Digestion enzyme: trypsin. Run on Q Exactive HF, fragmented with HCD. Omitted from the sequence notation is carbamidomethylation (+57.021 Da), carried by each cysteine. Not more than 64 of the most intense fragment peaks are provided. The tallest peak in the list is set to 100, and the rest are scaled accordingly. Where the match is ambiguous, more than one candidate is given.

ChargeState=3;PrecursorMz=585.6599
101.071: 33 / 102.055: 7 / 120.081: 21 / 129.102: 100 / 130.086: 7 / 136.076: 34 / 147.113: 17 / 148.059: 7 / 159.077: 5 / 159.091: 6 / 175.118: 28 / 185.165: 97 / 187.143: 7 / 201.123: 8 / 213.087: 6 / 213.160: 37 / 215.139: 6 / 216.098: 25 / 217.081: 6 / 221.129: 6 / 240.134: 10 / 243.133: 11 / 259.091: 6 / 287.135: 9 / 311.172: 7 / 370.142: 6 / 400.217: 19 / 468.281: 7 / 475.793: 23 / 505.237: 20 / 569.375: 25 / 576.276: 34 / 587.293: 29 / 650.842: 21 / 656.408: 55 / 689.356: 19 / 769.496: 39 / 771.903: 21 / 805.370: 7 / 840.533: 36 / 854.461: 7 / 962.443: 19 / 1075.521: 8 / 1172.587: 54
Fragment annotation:
y1: 175.118
y4: 505.237
y5: 576.276
y6: 689.356
y9: 962.443
y10: 1075.521
y11: 1172.587
y12++: 650.842
y14++: 771.903
b2: 213.160
y2-NH3: 287.135
a2: 185.165
LEKP internal: 468.281
imm E: 102.055
Peptide: LVLEKPLGTDLASNER 99%
PTMs: none; Elemental formula: C76H131N21O26; Mass error: +0.3 ppm; Matched intensity: 40%; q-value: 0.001